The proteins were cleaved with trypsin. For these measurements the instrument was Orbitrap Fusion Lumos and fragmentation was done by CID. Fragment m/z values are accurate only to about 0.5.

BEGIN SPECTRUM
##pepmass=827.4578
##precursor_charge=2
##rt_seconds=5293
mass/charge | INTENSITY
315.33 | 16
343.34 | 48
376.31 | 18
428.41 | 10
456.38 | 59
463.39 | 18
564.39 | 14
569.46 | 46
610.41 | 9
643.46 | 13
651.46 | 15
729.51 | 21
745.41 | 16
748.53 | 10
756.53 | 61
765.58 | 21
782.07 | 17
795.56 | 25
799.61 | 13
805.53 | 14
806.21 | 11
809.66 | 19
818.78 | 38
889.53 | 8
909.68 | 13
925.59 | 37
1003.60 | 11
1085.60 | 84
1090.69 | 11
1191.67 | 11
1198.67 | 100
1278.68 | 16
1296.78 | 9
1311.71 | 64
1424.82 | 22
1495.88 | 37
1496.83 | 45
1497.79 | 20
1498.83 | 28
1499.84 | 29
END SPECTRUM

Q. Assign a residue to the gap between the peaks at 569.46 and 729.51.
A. It works out to 160.05, which fits cysteine (C) with carbamidomethylation (residue mass 160.03).

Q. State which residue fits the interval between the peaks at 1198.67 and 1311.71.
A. The gap comes to 113.04. The residue that fits is leucine or isoleucine (L/I), residue mass 113.08.

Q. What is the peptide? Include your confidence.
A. {"(tmt)-LILC(cam)C(cam)NSTSK(tmt)": "firm, 99%"}

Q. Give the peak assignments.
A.
376.31  y1
463.39  y2
564.39  y3
651.46  y4
765.58  y5
925.59  y6
1085.60  y7
1198.67  y8
1311.71  y9
343.34  b1
456.38  b2
569.46  b3
729.51  b4
889.53  b5
1003.60  b6
1090.69  b7
1191.67  b8
1278.68  b9
748.53  y5-NH3
315.33  a1
428.41  a2
818.78  precursor-H2O++